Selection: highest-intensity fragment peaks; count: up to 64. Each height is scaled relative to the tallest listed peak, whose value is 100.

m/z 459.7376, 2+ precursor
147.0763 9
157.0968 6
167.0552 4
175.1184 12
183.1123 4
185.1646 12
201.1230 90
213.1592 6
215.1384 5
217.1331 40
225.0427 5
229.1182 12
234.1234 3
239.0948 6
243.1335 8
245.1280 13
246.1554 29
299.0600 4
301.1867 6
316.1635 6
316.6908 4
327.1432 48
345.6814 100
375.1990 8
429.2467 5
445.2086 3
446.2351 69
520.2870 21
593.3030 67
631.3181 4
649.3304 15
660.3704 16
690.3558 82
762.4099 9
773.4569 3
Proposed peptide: DLPFAQ(deam)AR
Reliability: 99%
Modified residues: deamidation on Q6
Chemical formula: C41H63N11O13
Error: -0.0 ppm
Cleavages seen: 6 of 7
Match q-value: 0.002
Residues whose order the peaks leave open: D1-L2
Assigned peaks: [(175.1184, "y1"), (246.1554, "y2"), (375.1990, "y3"), (446.2351, "y4"), (593.3030, "y5"), (690.3558, "y6"), (345.6814, "y6 2+"), (229.1182, "b2"), (201.1230, "a2"), (217.1331, "internal PF-CO"), (245.1280, "internal PF"), (316.1635, "internal PFA"), (429.2467, "internal LPFA"), (445.2086, "internal PFAQ(deam)")]

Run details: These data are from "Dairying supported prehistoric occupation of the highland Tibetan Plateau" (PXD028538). Sample details: extract: SP3 protein extraction, tryptic peptides. The enzyme used for digestion was trypsin. Data were collected on Q Exactive.